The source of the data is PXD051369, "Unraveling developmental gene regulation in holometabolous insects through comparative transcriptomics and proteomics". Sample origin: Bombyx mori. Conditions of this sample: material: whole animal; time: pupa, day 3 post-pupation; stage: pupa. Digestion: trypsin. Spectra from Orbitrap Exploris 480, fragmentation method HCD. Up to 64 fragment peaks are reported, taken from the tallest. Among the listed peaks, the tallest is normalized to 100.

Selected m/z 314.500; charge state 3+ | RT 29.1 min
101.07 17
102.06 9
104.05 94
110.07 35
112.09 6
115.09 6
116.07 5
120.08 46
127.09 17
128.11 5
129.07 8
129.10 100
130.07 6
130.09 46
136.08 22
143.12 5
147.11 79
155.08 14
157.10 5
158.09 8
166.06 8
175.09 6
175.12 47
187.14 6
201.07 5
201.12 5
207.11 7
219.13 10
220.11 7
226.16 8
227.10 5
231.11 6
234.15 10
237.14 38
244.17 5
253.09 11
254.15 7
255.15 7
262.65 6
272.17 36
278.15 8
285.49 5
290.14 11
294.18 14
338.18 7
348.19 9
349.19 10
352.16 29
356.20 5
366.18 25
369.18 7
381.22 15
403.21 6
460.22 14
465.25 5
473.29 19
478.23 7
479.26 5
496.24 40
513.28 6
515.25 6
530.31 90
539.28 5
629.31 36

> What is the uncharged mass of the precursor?
Take the m/z, subtract 1.00728, multiply what remains by 3, and you get 940.478 Da.

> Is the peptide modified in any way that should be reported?
Modifications to report: none.

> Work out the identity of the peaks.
[(147.11, "y1"), (278.15, "y2"), (349.19, "y3"), (237.14, "b2"), (352.16, "b3"), (465.25, "b4"), (129.10, "y1-H2O"), (130.09, "y1-NH3"), (460.22, "y4-NH3"), (366.18, "internal HDI"), (101.07, "imm. Q"), (104.05, "imm. M"), (110.07, "imm. H")]

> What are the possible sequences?
1. VHDIQAMK - high, 85%
2. SPKPEMPR - very low, 10%

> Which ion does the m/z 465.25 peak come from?
Ion: b4. m/z: 465.25. Corresponds to the first 4 residues (VHDI), charge 1+.

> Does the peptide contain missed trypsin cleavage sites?
None present.